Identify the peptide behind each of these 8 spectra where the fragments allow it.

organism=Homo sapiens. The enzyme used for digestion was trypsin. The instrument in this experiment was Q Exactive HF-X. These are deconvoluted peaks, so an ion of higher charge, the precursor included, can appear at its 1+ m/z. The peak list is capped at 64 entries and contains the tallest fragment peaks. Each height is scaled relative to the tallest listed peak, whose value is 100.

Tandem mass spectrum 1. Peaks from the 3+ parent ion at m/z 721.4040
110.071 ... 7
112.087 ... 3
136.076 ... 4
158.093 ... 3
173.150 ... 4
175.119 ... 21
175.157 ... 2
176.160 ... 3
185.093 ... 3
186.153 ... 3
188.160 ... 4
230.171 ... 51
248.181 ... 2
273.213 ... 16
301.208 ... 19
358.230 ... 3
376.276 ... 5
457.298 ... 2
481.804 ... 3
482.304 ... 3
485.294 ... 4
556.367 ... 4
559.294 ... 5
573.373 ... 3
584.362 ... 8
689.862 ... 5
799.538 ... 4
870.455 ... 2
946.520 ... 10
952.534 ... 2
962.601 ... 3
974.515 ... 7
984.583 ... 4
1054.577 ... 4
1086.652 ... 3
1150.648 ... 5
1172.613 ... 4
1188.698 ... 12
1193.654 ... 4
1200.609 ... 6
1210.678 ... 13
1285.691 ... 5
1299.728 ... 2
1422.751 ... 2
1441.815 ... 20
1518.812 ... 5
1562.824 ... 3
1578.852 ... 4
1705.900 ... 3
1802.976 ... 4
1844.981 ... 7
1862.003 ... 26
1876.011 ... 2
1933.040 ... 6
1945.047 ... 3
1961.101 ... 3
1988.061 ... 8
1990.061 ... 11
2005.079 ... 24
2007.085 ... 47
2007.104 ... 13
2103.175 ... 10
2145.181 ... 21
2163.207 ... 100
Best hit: [+229.1629]-APSVPAAEPEYPK[+229.1629]GIR plus a sodium ion in place of a proton (+21.982 Da), site not determined
Probability: 40%
Not ruled out: none in contention
Interpreted peaks: y_1 +R at 175.119, y_5 at 799.538, y_6 +Y at 962.601, y_6^2 at 481.804, y_8 +PE at 1188.698, y_12 at 1578.852, y_15 +PSV at 1862.003, b_1 +[+229.1629]-A at 301.208, b_3 +PS at 485.294, b_4 +V at 584.362, b_8 at 974.515, b_10 +PE at 1200.609, y_1-NH3 at 158.093, y_15-NH3 at 1844.981, a_1 at 273.213, a_3 at 457.298, a_4 at 556.367, a_8 at 946.520, a_10 at 1172.613, R-NH3 immonium at 112.087, Y immonium at 136.076, intact tag at 230.171, y_6^2+i at 482.304

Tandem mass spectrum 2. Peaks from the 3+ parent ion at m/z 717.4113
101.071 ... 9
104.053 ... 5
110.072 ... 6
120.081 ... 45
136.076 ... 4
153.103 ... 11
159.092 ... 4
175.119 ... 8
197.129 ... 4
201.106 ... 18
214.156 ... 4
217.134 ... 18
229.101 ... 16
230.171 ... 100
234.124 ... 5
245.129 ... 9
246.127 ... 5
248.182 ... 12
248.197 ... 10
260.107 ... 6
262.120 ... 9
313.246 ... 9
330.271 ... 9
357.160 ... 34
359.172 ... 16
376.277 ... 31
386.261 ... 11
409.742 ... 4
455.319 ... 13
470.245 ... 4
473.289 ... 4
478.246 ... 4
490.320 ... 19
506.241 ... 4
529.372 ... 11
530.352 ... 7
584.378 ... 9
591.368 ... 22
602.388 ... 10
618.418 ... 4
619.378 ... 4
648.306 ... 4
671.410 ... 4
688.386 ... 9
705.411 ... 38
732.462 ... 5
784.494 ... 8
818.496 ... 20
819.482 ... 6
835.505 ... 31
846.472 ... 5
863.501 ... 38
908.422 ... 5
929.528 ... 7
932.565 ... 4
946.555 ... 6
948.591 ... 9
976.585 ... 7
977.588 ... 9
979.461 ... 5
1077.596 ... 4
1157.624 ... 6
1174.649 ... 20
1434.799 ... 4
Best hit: K[+229.1629]PFNFLPMQINTNK[+229.1629]
Probability: 95%
Not ruled out: none in contention
Precursor mass error: -0.1 ppm
Protein's organism: Homo sapiens
Interpreted peaks: y_1 +K[+229.1629] at 376.277, y_2 +N at 490.320, y_3 +T at 591.368, y_4 +N at 705.411, y_5 +I at 818.496, y_6 +Q at 946.555, y_7 +M at 1077.596, y_8 +P at 1174.649, y_10 +FL at 1434.799, b_2 +K[+229.1629]P at 455.319, b_3 +F at 602.388, b_5 +NF at 863.501, b_6 +L at 976.585, y_2-NH3 at 473.289, y_4-NH3 at 688.386, y_6-NH3 at 929.528, y_8-NH3 at 1157.624, b_3-H2O at 584.378, b_5-NH3 at 846.472, a_1 at 330.271, a_5 at 835.505, a_6 at 948.591, int. PM-CO at 201.106, int. PF-CO at 217.134, int. PM at 229.101, int. FN-CO at 234.124, int. PF at 245.129, int. MQ at 260.107, int. FN at 262.120, int. PMQ at 357.160, int. PFN at 359.172, int. LPMQ at 470.245, int. PFNF at 506.241, Q immonium at 101.071, M immonium at 104.053, F immonium at 120.081, intact tag at 230.171

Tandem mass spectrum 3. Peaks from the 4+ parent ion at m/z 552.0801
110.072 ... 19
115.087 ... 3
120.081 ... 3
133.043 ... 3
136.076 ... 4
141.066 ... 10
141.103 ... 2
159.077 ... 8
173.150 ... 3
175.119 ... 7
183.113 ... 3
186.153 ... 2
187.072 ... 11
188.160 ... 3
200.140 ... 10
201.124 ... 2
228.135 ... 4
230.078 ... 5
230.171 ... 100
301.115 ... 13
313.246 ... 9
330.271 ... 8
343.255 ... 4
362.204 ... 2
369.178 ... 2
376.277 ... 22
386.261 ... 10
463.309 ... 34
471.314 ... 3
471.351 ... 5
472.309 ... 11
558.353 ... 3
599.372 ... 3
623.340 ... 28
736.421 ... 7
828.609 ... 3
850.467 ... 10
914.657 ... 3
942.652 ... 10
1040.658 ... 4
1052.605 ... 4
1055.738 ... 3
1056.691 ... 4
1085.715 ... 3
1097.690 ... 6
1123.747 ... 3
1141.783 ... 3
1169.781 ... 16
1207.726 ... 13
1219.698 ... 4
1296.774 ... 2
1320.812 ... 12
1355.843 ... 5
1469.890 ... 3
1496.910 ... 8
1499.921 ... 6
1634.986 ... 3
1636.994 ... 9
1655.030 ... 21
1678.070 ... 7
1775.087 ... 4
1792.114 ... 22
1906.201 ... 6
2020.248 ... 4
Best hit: ADNLNK[+229.1629]LK[+229.1629]NLC[+57.0215]SK[+229.1629]
Probability: 99%
Not ruled out: none in contention
Precursor mass error: -0.3 ppm
Protein's organism: Homo sapiens
Interpreted peaks: y_1 +K[+229.1629] at 376.277, y_2 +S at 463.309, y_3 +C[+57.0215] at 623.340, y_4 +L at 736.421, y_5 +N at 850.467, y_6 +K[+229.1629] at 1207.726, y_7 +L at 1320.812, y_8 +K[+229.1629] at 1678.070, y_9 +N at 1792.114, b_2 +AD at 187.072, b_3 +N at 301.115, b_8 at 1355.843, b_9 +N at 1469.890, y_9-NH3 at 1775.087, a_2 at 159.077, int. K[+229.1629]LK[+229.1629] at 828.609, int. NK[+229.1629]LK[+229.1629] at 942.652, C(cam) immonium at 133.043, intact tag at 230.171

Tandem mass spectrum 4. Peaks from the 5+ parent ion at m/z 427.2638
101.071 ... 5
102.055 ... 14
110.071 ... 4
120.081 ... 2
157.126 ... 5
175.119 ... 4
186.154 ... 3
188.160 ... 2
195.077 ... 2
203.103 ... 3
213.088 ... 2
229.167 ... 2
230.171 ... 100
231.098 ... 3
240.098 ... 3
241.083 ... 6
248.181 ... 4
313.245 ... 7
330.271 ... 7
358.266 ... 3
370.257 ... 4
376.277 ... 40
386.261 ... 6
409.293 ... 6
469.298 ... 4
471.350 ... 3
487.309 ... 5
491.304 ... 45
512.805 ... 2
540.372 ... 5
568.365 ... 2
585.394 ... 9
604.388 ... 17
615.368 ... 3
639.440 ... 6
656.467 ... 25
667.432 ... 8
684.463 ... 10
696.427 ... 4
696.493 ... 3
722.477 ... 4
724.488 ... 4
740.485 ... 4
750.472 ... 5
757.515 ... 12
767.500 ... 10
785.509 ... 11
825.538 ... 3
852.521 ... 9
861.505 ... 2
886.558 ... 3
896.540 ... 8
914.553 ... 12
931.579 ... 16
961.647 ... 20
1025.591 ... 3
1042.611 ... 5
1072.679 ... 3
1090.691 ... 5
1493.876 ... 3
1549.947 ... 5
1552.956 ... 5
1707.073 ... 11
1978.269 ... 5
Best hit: [+229.1629]-KLNVTEQEK[+229.1629]IDK[+229.1629]
Probability: 98%
Not ruled out: none in contention
Precursor mass error: +0.2 ppm
Protein's organism: Homo sapiens
Interpreted peaks: y_1 +K[+229.1629] at 376.277, y_2 +D at 491.304, y_3 +I at 604.388, y_4 +K[+229.1629] at 961.647, y_5 +E at 1090.691, b_1 +[+229.1629]-K at 358.266, b_2 +L at 471.350, b_3 +N at 585.394, b_4 +V at 684.463, b_5 +T at 785.509, b_6 +E at 914.553, b_7 +Q at 1042.611, y_5-H2O at 1072.679, b_3-NH3 at 568.365, b_4-NH3 at 667.432, b_5-H2O at 767.500, b_6-H2O at 896.540, b_7-NH3 at 1025.591, b_7-H2O^2 at 512.805, a_1 at 330.271, a_4 at 656.467, a_5 at 757.515, a_6 at 886.558, int. TE-CO at 203.103, int. TE-H2O at 213.088, int. TE at 231.098, int. EK[+229.1629]-H2O at 469.298, int. EK[+229.1629] at 487.309, int. QEK[+229.1629] at 615.368, Q immonium at 101.071, E immonium at 102.055, intact tag at 230.171

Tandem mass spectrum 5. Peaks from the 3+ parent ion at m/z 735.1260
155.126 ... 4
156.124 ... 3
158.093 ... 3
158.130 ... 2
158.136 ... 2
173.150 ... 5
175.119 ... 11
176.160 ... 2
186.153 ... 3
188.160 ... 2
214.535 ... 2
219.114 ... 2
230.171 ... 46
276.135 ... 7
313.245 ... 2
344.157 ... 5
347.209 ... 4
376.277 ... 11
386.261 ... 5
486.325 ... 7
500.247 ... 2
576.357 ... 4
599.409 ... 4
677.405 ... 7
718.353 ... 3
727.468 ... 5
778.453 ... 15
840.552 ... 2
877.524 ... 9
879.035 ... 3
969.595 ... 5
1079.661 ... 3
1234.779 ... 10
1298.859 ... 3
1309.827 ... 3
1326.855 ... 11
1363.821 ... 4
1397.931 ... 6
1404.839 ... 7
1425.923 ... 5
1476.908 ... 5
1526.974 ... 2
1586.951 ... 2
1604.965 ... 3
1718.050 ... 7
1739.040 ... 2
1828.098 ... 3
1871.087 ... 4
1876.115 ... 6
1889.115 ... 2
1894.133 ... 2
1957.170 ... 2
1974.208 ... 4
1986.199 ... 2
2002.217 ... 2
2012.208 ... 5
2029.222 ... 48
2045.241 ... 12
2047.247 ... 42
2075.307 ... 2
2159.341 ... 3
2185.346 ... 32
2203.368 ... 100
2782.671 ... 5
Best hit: QK[+229.1629]LQLEK[+229.1629]VTTEAK[+229.1629]
Probability: 99%
Not ruled out: none in contention
Precursor mass error: +0.3 ppm
Interpreted peaks: y_1 +K[+229.1629] at 376.277, y_3 +EA at 576.357, y_4 +T at 677.405, y_5 +T at 778.453, y_6 +V at 877.524, y_7 +K[+229.1629] at 1234.779, y_8 +E at 1363.821, y_9 +L at 1476.908, y_10 +Q at 1604.965, y_11 +L at 1718.050, y_12 +K[+229.1629] at 2075.307, b_2 +QK[+229.1629] at 486.325, b_3 +L at 599.409, b_4 +Q at 727.468, b_5 +L at 840.552, b_6 +E at 969.595, b_7 +K[+229.1629] at 1326.855, b_8 +V at 1425.923, b_9 +T at 1526.974, b_11^2 +TE at 879.035, b_12 +A at 1828.098, y_10-H2O at 1586.951, b_7-NH3 at 1309.827, b_11-H2O at 1739.040, a_7 at 1298.859, a_8 at 1397.931, precursor at 2203.368, intact tag at 230.171

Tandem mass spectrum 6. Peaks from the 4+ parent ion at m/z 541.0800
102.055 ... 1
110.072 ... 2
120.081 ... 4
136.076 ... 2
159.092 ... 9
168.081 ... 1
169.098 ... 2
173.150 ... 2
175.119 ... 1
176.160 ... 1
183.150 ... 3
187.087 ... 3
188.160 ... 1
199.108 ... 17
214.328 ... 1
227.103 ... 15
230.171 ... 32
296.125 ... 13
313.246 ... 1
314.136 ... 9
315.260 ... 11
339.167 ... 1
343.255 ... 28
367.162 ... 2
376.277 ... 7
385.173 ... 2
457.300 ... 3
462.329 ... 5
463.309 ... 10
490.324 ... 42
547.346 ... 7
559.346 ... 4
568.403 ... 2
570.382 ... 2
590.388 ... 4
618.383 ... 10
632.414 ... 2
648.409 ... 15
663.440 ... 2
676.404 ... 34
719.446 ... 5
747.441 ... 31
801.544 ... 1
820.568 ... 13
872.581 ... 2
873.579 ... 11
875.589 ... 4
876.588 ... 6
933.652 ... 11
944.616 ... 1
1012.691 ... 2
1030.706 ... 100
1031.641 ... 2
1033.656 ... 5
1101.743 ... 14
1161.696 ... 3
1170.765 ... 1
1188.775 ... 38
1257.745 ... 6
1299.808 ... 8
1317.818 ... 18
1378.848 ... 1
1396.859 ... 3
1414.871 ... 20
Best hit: [+229.1629]-IFWAPESAPLK[+229.1629]SK[+229.1629]
Probability: 99%
Not ruled out: none in contention
Precursor mass error: -0.3 ppm
Interpreted peaks: y_1 +K[+229.1629] at 376.277, y_2 +S at 463.309, y_3 +K[+229.1629] at 820.568, y_4 +L at 933.652, y_5 +P at 1030.706, y_6 +A at 1101.743, y_7 +S at 1188.775, y_8 +E at 1317.818, y_9 +P at 1414.871, b_1 +[+229.1629]-I at 343.255, b_2 +F at 490.324, b_3 +W at 676.404, b_4 +A at 747.441, y_5-H2O at 1012.691, y_7-H2O at 1170.765, y_8-H2O at 1299.808, y_9-H2O at 1396.859, a_1 at 315.260, a_2 at 462.329, a_3 at 648.409, a_4 at 719.446, int. AP at 169.098, int. PE-CO at 199.108, int. PE at 227.103, int. PES-H2O at 296.125, int. PES at 314.136, int. APES at 385.173, int. PLK[+229.1629] at 568.403, E immonium at 102.055, F immonium at 120.081, W immonium at 159.092, intact tag at 230.171

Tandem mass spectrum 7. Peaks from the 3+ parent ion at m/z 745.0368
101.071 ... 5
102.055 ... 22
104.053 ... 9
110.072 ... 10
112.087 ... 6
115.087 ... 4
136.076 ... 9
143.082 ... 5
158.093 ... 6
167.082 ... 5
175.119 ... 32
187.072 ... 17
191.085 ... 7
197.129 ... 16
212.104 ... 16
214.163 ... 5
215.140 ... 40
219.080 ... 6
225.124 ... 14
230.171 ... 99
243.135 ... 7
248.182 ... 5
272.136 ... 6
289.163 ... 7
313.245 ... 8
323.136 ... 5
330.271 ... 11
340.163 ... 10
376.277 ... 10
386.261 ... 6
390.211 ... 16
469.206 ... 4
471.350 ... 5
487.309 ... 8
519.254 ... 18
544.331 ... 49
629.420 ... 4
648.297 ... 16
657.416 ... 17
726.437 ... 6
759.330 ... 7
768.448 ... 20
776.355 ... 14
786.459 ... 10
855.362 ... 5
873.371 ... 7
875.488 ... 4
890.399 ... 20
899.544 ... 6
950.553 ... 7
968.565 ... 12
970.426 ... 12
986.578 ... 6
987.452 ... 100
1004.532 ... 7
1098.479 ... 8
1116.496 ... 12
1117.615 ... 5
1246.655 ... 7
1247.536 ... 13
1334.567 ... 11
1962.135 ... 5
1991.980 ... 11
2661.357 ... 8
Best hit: ELGEK[+229.1629]LSMEPNQEETNR
Probability: 98%
Not ruled out: none in contention
Precursor mass error: -0.4 ppm
Protein's organism: Homo sapiens
Interpreted peaks: y_1 +R at 175.119, y_2 +N at 289.163, y_3 +T at 390.211, y_4 +E at 519.254, y_5 +E at 648.297, y_6 +Q at 776.355, y_7 +N at 890.399, y_8 +P at 987.452, y_9 +E at 1116.496, y_10 +M at 1247.536, y_11 +S at 1334.567, b_2 +EL at 243.135, b_5 +GEK[+229.1629] at 786.459, b_6 +L at 899.544, b_7 +S at 986.578, b_8 +M at 1117.615, b_9 +E at 1246.655, y_1-NH3 at 158.093, y_2-NH3 at 272.136, y_6-NH3 at 759.330, y_7-NH3 at 873.371, y_8-NH3 at 970.426, y_9-H2O at 1098.479, b_2-H2O at 225.124, b_5-H2O at 768.448, b_7-H2O at 968.565, a_1 at 102.055, a_2 at 215.140, int. GE at 187.072, int. SM-CO at 191.085, int. PN at 212.104, int. SM at 219.080, int. PNQ at 340.163, int. EPNQ at 469.206, int. K[+229.1629]L at 471.350, int. EK[+229.1629] at 487.309, int. GEK[+229.1629] at 544.331, int. LGEK[+229.1629] at 657.416, Q immonium at 101.071, M immonium at 104.053, R-NH3 immonium at 112.087, intact tag at 230.171

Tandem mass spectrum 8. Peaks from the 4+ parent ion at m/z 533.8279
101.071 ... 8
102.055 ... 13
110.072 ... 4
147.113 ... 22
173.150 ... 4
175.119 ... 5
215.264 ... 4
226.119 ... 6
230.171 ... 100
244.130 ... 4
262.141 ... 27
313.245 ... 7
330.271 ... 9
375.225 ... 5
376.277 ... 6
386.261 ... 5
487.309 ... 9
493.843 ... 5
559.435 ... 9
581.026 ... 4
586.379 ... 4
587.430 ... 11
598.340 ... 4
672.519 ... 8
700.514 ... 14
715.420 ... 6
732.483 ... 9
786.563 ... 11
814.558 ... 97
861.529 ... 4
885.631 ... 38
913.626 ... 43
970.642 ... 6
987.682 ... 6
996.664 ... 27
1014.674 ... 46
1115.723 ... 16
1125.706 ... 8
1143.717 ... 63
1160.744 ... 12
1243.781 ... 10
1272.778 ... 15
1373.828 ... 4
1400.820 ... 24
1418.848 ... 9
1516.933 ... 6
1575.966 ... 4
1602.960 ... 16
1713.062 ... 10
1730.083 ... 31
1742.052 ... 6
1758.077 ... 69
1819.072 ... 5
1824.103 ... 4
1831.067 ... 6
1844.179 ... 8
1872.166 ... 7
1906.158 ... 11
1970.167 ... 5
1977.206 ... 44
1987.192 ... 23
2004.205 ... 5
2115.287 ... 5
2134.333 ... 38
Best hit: EEK[+229.1629]VK[+229.1629]ADTNGIIK[+229.1629]
Probability: 40%
Not ruled out: none in contention
Interpreted peaks: y_1 +K[+229.1629] at 376.277, y_10 at 1516.933, b_4 at 715.420, b_6 +K[+229.1629]A at 1143.717, b_3-H2O at 598.340, b_6-H2O at 1125.706, a_1 at 102.055, a_6 at 1115.723, intact tag at 230.171